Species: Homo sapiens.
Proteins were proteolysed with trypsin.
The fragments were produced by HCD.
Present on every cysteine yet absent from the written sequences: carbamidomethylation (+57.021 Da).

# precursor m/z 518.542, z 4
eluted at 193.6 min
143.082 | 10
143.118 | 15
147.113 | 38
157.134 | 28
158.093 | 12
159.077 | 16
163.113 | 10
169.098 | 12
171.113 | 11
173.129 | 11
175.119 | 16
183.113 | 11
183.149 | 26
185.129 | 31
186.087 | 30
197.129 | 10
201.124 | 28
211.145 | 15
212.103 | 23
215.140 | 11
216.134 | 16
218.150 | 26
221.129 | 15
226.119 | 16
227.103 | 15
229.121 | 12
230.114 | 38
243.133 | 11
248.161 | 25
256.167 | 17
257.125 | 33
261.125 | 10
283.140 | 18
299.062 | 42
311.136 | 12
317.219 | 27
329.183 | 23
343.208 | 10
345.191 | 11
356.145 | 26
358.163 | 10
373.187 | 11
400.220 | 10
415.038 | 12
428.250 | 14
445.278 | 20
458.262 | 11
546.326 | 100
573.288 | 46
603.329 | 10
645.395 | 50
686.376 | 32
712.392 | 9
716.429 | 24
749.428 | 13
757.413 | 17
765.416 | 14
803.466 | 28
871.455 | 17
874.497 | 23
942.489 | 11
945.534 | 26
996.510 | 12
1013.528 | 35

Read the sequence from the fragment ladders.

Charge 4+ and m/z 518.542 put the neutral mass of the precursor at 2070.139 Da.

Start at 19.018 (water plus a proton) and follow the y series from the C-terminus:
y1 147.113: +128.095 = K
y2 218.150: +71.037 = A
y3 317.219: +99.069 = V
y4 445.278: +128.059 = Q
y5 546.326: +101.048 = T
y6 645.395: +99.069 = V
y7 716.429: +71.034 = A
y8 803.466: +87.037 = S
y9 874.497: +71.031 = A
y10 945.534: +71.037 = A
Between the last y ion and the whole peptide (MH+): 1125.61 = an open gap

b series read N-terminus first; origin at a proton (1.007):
b2 216.134: +215.127 = a gap, perhaps K + S
b4 458.262: +242.128 = a gap, perhaps E + L/I, or K + N
b5 573.288: +115.026 = D
b6 686.376: +113.088 = L/I
b7 757.413: +71.037 = A
b8 871.455: +114.042 = N
b9 942.489: +71.034 = A
b10 1013.528: +71.039 = A

From b 1013.528, y 945.534 and the neutral mass: 113.09 = L/I

That gives [215.127][242.128]DLANAALAASAVTQVAK; these steps do not settle the rest. Leu and Ile weigh the same, so both are written L.

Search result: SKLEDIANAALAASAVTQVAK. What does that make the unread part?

- SK: calculated 215.127, observed 215.127
- LE: calculated 242.127, observed 242.128
Calculated mass 2070.132 Da; observed 2070.139 Da.

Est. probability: 0.99
Fragment assignments: y1 (147.11), y2 (218.15), y3 (317.22), y4 (445.28), y5 (546.33), y6 (645.40), y7 (716.43), y8 (803.47), y9 (874.50), y10 (945.53), b2 (216.13), b4 (458.26), b5 (573.29), b6 (686.38), b7 (757.41), b8 (871.46), b9 (942.49), b10 (1013.53), y2-NH3 (201.12), y4-NH3 (428.25), b10-NH3 (996.51), AA internal (143.08), AV-CO internal (143.12), IA-CO internal (157.13), AN-CO internal (158.09), AS internal (159.08), AV internal (171.11), IA internal (185.13), AN internal (186.09), TQ-H2O internal (212.10), LE-CO internal (215.14), DI internal (229.12), TQ internal (230.11), LE internal (243.13), AAL internal (256.17), ANA internal (257.13), VTQ internal (329.18), LED internal (358.16), AVTQ internal (400.22)